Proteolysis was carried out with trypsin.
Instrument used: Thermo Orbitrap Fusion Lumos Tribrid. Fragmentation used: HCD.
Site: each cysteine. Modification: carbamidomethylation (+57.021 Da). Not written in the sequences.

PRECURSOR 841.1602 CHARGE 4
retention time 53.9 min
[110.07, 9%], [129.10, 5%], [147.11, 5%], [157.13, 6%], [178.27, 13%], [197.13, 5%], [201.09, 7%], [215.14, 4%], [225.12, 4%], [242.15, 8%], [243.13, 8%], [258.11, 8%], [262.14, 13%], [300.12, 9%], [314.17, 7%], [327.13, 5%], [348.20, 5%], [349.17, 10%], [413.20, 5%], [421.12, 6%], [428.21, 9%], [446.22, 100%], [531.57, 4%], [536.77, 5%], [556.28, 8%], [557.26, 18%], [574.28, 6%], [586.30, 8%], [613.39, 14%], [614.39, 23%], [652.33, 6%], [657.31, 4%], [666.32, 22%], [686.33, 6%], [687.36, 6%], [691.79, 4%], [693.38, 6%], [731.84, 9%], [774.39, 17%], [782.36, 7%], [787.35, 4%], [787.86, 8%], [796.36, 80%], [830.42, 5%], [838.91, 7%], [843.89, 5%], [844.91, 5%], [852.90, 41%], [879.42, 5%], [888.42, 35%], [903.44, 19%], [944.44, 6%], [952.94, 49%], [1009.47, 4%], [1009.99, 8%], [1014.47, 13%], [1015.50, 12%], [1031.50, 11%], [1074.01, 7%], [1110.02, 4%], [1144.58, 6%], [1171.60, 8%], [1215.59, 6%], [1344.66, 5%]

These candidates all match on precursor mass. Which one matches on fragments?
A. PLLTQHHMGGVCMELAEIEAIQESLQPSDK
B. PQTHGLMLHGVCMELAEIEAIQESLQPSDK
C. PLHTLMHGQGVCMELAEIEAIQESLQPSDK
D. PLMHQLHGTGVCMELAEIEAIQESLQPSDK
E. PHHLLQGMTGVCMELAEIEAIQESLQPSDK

Option C: PLHTLMHGQGVCMELAEIEAIQESLQPSDK.

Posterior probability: 0.99
Peak labels:
110.07	H immonium
129.10	y1-H2O+
147.11	y1+
197.13	internal-TL-H2O
201.09	internal-AE
215.14	internal-TL
225.12	internal-EL-H2O
242.15	internal-IQ
243.13	internal-EL
258.11	internal-QE
262.14	y2+
300.12	internal-PSD
314.17	internal-ELA
348.20	b3+
349.17	y3+
421.12	internal-CME
428.21	y4-H2O+
446.22	y4+
536.77	b10++
556.28	y5-H2O+
557.26	y5-NH3+
574.28	y5+
586.30	b11++
657.31	b12-H2O++
666.32	b12++
687.36	y6+
693.38	b6+
731.84	b13++
774.39	y7+
787.35	b14-H2O++
787.86	b14-NH3++
796.36	b14++
830.42	b7+
843.89	b15-H2O++
852.90	b15++
879.42	b16-H2O++
888.42	b16++
903.44	y8+
944.44	b17-NH3++
952.94	b17++
1009.47	b18++
1014.47	y9-NH3+
1015.50	b9+
1031.50	y9+
1074.01	b19++
1144.58	y10+
1171.60	b11+
1344.66	y12+